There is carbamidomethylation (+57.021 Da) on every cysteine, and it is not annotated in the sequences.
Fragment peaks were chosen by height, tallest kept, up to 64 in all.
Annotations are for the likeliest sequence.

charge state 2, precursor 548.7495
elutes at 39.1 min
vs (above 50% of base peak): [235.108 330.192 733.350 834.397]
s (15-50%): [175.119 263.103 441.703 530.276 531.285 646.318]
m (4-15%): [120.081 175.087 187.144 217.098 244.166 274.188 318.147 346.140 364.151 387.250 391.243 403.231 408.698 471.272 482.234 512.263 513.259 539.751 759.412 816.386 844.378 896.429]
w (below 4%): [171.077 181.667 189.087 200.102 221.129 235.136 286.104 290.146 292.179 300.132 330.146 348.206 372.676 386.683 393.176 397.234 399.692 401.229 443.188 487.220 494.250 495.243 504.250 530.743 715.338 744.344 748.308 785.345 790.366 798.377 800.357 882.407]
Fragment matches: F immonium = 120.081 | internal TS-H2O = 171.077 | y1 = 175.119 | internal TS = 189.087 | a2 = 235.108 | b2 = 263.103 | y2 = 274.188 | b3-H2O = 346.140 | b3 = 364.151 | y3 = 403.231 | y7-H2O 2+ = 408.698 | y8-H2O 2+ = 482.234 | y4 = 531.285 | y5 = 646.318 | y6-H2O = 715.338 | y6 = 733.350 | y7-H2O = 816.386 | y7 = 834.397
Matches:
1. DFTSDQEVR: high, 99%
PTMs: none; Chemical formula: C45H69N13O19; Calculated monoisotopic mass: 1095.4833 Da; Precursor error: +1.1 ppm; Bonds covered: 7 of 8; Source protein: 2-oxoglutarate oxidoreductase subunit KorB (korB, O53181); Residues: 46-54; Taxon: Mycobacterium tuberculosis; Neutral mass: 1095.484 Da; Stretches of unproven order: D1-F2

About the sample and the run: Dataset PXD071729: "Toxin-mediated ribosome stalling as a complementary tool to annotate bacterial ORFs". organism=Mycobacterium tuberculosis H37Rv. Proteolysis: trypsin. Analysis was carried out on Orbitrap Eclipse.